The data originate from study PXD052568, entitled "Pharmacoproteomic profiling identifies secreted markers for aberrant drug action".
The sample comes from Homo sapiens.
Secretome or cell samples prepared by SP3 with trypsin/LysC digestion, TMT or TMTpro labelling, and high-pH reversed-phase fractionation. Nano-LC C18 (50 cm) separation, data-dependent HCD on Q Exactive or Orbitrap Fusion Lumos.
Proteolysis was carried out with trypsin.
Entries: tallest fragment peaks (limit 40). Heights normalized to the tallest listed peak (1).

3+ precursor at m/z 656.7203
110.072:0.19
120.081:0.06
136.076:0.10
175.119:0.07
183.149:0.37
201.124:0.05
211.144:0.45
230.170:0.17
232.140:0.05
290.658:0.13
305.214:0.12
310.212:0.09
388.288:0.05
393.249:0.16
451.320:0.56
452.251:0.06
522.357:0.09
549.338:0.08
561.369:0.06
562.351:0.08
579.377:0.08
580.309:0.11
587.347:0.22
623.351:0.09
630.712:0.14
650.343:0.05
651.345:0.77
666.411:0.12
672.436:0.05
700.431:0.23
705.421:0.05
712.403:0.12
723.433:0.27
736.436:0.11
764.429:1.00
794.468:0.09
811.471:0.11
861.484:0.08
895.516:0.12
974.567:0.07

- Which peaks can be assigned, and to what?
  451.320 (y1+ +K(+304.21)), 579.377 (y2+ +Q), 666.411 (y3+ +S), 723.433 (y4+ +G), 794.468 (y5+ +A), 895.516 (y6+ +T), 452.251 (b1+ +(+304.21)-M(+15.99)), 580.309 (b3+ +AG), 651.345 (b4+ +A), 764.429 (b5+ +I), 861.484 (b6+ +P), 974.567 (b7+ +L), 561.369 (y2-H2O+), 562.351 (y2-NH3+), 705.421 (y4-H2O+), 587.347 (b4-CH4SO+), 700.431 (b5-CH4SO+), 623.351 (a4+), 736.436 (a5+), 183.149 (IP-CO internal), 201.124 (VT internal), 211.144 (IP internal), 310.212 (PLV internal), 305.214 (intact tag)

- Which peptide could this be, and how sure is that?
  {"(+304.21)-M(+15.99)AGAIPLVTAGSQK(+304.21)": "secure"}

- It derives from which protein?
  Quinone oxidoreductase PIG3 (TP53I3, Q53FA7), residues 163 to 176.

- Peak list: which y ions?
  y1, y2, y3, y4, y5 and y6.